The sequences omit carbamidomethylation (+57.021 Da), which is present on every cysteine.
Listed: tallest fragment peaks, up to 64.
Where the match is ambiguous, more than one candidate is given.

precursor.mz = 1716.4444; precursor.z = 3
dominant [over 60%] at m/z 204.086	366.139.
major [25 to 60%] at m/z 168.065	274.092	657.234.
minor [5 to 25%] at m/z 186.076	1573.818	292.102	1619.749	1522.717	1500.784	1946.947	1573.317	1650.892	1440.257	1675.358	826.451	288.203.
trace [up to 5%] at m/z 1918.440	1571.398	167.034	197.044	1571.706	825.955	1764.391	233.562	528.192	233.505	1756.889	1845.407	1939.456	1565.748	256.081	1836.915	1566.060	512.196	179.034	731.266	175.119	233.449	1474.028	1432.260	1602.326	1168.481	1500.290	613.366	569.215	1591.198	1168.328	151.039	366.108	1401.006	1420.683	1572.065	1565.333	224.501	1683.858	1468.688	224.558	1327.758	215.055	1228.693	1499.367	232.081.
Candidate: RSN[Glycan:HexNAc4Hex5Fuc1NeuAc2]YTPITNVPPEVTVLTNSPVELR
Match confidence: 90%
Formula: C213H348N40O105
Precursor mass error: -0.1 ppm
Matched intensity: 73%
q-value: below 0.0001
Identified fragments:
| m/z | ion |
|---|---|
| 204.086 | HexNAc oxonium |
| 366.139 | HexHexNAc oxonium |
| 168.065 | HexNAc-2H2O oxonium |
| 274.092 | NeuAc-H2O oxonium |
| 657.234 | HexHexNAcNeuAc oxonium |
| 186.076 | HexNAc-H2O oxonium |
| 1573.818 | Y1+Fuc²⁺ isotope |
| 292.102 | NeuAc oxonium |
| 1573.317 | Y1+Fuc²⁺ |
| 1650.892 | y15 |
| 826.451 | y15²⁺ isotope |
| 288.203 | y2 |
| 825.955 | y15²⁺ |
| 528.192 | Hex2HexNAc oxonium |
| 512.196 | HexHexNAcFuc oxonium |
| 175.119 | y1 |
| 1500.290 | Y1²⁺ |
| 613.366 | y5 |
| 1327.758 | y12 |
| 1228.693 | y11 |

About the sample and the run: Digestion enzyme: trypsin. Ions fragmented via HCD.